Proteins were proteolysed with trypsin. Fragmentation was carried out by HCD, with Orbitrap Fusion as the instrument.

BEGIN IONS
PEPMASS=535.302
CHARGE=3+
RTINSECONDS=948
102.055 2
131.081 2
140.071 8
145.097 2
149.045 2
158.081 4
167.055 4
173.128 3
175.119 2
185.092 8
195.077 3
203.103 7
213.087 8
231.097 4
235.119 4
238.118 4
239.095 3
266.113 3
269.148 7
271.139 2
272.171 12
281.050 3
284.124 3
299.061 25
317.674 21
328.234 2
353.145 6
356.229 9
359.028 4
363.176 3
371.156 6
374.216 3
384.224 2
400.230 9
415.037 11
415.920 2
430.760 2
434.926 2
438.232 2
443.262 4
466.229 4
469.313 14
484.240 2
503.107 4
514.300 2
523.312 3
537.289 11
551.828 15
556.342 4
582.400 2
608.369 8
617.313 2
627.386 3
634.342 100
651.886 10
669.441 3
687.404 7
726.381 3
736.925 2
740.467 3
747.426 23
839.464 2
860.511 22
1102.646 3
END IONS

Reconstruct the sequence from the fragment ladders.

The precursor's neutral mass is 1602.884 Da, given m/z 535.302 and charge 3+.

The y series is read from the C-terminus and starts from water plus a proton (19.018):
y1 175.119: +156.101 = R
y2 272.171: +97.052 = P
y3 400.230: +128.059 = Q
y4 537.289: +137.059 = H
y5 634.342: +97.053 = P
y6 747.426: +113.084 = L/I
y7 860.511: +113.085 = L/I
y 1102.646: +242.135 = maybe E + L/I, or K + N; order not shown
Gap between the last y ion and the whole peptide (MH+): 501.25 = a gap, not read here

Combined: <501.25><242.135>LLPHQPR. These steps give only the mass of each gap. Read L as L or I.

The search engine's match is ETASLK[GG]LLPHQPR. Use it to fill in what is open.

501.25 = ETASL (calculated 501.243)
242.135 = K[GG] (calculated 242.138)
Whole peptide: calculated 1602.884 Da, measured 1602.884.

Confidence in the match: almost certain, 99%
Fragment matches: y1 175.12; y2 272.17; y3 400.23; y4 537.29; y4^2+ 269.15; y5 634.34; y5^2+ 317.67; y6 747.43; y6^2+ 374.22; y7 860.51; y7^2+ 430.76; y8 1102.65; y8^2+ 551.83; y9^2+ 608.37; y10^2+ 651.89; y10^3+ 434.93; y11^2+ 687.40; b2 231.10; y5-NH3 617.31; b2-H2O 213.09; b3-H2O 284.12; b4-H2O 371.16; b5-H2O 484.24; b6-H2O 726.38; b7-H2O 839.46; a1 102.06; a2 203.10; int(PH) 235.12; int(LK[GG]-CO) 328.23; int(LK[GG]) 356.23; int(PHQ) 363.18; int(SLK[GG]) 443.26; int(LK[GG]L) 469.31; int(ASLK[GG]) 514.30; int(SLK[GG]L) 556.34; int(LK[GG]LL) 582.40